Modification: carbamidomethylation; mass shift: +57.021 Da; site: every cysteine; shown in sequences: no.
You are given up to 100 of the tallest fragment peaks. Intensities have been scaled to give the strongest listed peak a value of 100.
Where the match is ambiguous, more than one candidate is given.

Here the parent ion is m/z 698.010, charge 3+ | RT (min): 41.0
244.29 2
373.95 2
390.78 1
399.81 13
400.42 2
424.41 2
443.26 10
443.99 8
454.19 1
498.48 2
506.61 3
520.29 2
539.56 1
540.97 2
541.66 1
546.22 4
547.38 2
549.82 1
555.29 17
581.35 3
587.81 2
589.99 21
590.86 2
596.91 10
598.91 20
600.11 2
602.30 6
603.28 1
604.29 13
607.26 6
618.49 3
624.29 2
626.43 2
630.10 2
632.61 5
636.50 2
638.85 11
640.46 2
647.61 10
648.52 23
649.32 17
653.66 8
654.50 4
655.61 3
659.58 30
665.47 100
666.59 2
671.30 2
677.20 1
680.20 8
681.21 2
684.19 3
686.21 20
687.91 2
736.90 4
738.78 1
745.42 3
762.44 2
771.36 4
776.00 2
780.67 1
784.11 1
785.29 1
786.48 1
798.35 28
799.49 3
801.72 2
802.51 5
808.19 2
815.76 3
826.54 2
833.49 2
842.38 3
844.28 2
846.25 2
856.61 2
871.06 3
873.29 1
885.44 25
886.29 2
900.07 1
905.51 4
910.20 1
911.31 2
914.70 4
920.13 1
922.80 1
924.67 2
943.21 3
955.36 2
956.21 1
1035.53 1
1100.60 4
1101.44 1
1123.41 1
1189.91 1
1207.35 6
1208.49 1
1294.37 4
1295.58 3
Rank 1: S(+79.97)PSGPVKS(+79.97)PPLSPVGTTPVK
ID confidence: 0.75
Lower-ranked matches: SPS(+79.97)GPVKS(+79.97)PPLSPVGTTPVK (0.15); S(+79.97)PS(+79.97)GPVKSPPLSPVGTTPVK (0.05)
The fragments leave the site open.
Source protein: Ashwin (Q922M7)
Residues: 182-201
Species: Mus musculus
Peak assignments (best match):
| m/z | ion |
|---|---|
| 443.99 | y4 |
| 602.30 | y6 +GT |
| 798.35 | y8 +PV |
| 399.81 | y8²⁺ |
| 885.44 | y9 +S |
| 443.26 | y9²⁺ |
| 596.91 | y12²⁺ +PPL |
| 680.20 | y13²⁺ +S(+79.97) |
| 842.38 | y16²⁺ +PVK |
| 871.06 | y17²⁺ +G |
| 1207.35 | b11 |
| 604.29 | b11²⁺ |
| 1294.37 | b12 +S |
| 587.81 | y12-H2O²⁺ |
| 833.49 | y16-H2O²⁺ |
| 905.51 | y18-H2O²⁺ |
| 555.29 | b11-H3PO4²⁺ |
| 598.91 | b12-H3PO4²⁺ |
| 638.85 | b12-H2O²⁺ |
| 815.76 | b16-H2O²⁺ |
| 924.67 | b19-H3PO4²⁺ |
| 647.61 | b12²⁺ or b13-H3PO4²⁺ |
| 665.47 | precursor-H3PO4³⁺ |
| 603.28 | y6 iso1 |
| 799.49 | y8 iso1 |
| 886.29 | y9 iso1 |
| 1208.49 | b11 iso1 |

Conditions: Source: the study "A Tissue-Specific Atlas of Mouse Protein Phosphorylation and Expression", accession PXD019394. Taxon: Mus musculus. Recorded for this sample: run type: fraction series; material: testis; extract: phosphopeptides, SCX-IMAC enrichment; fraction: 4. Peptides were generated by digestion with trypsin. Acquired on LTQ Orbitrap with CID. Fragment m/z values are accurate only to about 0.5.